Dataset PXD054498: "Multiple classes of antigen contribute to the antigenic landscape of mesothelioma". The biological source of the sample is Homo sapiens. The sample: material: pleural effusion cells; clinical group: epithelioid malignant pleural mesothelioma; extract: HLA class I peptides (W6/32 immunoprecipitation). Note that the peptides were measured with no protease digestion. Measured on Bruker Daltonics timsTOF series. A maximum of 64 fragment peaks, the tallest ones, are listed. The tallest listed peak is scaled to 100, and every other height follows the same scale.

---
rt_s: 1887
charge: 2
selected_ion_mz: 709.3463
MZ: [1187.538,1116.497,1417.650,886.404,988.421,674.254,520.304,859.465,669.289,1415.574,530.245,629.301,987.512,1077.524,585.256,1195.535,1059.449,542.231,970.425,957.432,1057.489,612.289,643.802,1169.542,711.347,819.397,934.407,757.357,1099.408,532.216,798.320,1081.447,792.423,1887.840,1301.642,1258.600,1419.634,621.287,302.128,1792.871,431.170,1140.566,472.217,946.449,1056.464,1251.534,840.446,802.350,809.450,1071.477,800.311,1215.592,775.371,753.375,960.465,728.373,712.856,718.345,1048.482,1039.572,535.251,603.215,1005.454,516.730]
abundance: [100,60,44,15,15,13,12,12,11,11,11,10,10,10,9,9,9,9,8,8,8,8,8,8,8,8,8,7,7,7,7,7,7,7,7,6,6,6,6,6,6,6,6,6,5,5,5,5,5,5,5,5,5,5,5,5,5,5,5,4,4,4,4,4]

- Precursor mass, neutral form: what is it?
  (m/z − 1.00728) × 2 = 1416.678 Da.

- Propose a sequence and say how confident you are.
    TEAEQDKWQAVL 0.99

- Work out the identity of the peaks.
  - b3, 302.13
- b4, 431.17
- b10-H2O++, 585.26
- b11++, 643.80
- b6, 674.25
- b7, 802.35
- y7, 859.47
- b8-H2O, 970.43
- y8, 987.51
- b8, 988.42
- b9, 1116.50
- b10-H2O, 1169.54
- b10, 1187.54

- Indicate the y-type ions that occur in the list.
  y7 and y8.

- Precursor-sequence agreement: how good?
  Calc. m/z 709.3515, error -7.4 ppm.

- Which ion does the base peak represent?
  The ion at m/z 1187.538 is b10, corresponding to the first 10 residues (TEAEQDKWQA), charge 1+.

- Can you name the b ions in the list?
  b3, b4, b6, b7, b8, b9, b10 and b11.